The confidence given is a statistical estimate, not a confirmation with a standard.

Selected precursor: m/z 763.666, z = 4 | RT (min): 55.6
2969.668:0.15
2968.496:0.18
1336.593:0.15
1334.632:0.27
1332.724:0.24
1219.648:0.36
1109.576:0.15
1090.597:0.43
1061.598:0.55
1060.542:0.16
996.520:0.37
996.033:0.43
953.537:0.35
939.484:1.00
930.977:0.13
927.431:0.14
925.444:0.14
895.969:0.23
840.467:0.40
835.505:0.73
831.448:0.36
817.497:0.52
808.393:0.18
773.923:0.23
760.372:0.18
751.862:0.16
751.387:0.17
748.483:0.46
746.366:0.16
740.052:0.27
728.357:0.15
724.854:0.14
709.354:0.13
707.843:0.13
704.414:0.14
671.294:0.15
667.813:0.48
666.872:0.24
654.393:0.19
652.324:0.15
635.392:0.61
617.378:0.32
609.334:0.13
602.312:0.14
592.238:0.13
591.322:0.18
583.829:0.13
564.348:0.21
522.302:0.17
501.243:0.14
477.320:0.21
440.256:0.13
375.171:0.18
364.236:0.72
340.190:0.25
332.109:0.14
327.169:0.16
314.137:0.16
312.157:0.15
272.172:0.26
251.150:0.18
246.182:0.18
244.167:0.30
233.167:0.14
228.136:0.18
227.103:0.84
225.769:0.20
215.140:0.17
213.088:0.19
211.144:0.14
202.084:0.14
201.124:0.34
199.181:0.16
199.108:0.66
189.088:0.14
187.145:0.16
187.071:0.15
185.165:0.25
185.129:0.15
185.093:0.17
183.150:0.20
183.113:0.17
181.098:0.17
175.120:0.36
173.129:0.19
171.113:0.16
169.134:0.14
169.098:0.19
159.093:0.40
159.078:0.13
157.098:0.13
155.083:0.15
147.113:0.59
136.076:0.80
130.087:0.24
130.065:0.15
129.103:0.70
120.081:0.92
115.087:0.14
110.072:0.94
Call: IIHISALSPEISEDTILEHLGEHGTIVK (very high)
Modifications: none
Chemical formula: C136H223N35O44
Monoisotopic mass: 3050.6288 Da
Explained intensity: 60%
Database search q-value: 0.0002
Measured neutral mass: 3050.635 Da
Peaks accounted for: y1 at 147.113; y2 at 246.182; y6 at 654.393; y8 at 840.467; y9 at 953.537; y10 at 1090.597; y11 at 1219.648; y12 at 1332.724; y12++ at 666.872; y14++ at 773.923; y15++ at 831.448; y16++ at 895.969; y17++ at 939.484; y18++ at 996.033; y19++ at 1060.542; b3 at 364.236; b4 at 477.320; b5 at 564.348; b6 at 635.392; b7 at 748.483; b8 at 835.505; b10 at 1061.598; y1-H2O at 129.103; y1-NH3 at 130.087; y17-NH3++ at 930.977; b6-H2O at 617.378; b8-H2O at 817.497; b10-H2O++ at 522.302; a2 at 199.181; int(SP-CO) at 157.098; int(SA) at 159.078; int(LG) at 171.113; int(IS-CO) at 173.129; int(IS-H2O) at 183.113; int(SP) at 185.093; int(AL) at 185.129; int(GE) at 187.071; int(TI-CO) at 187.145; int(PE-CO) at 199.108; int(IS) at 201.124; int(TI) at 215.140; int(PE) at 227.103; int(IH) at 251.150; int(SPE) at 314.137; int(SED) at 332.109; int(PEI) at 340.190; int(PEISED) at 671.294; imm. H at 110.072

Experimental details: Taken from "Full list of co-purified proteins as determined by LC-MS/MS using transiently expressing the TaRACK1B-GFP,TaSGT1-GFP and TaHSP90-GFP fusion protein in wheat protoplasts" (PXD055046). In terms of species, the sample is from Triticum aestivum. GFP-tagged wheat proteins TaRACK1B, TaSGT1 and TaHSP90 were transiently expressed in wheat protoplasts and immunoprecipitated to identify their co-purifying interacting proteins by LC-MS/MS. Each run holds the pull-down of one bait protein. Recorded for this sample: material: protoplasts; genotype: transient expression of TaSGT1-GFP; treatment: bait TaSGT1-GFP; time: 16 h after transfection; extract: immunoprecipitation eluate. Protease: trypsin. Precursors were fragmented using HCD.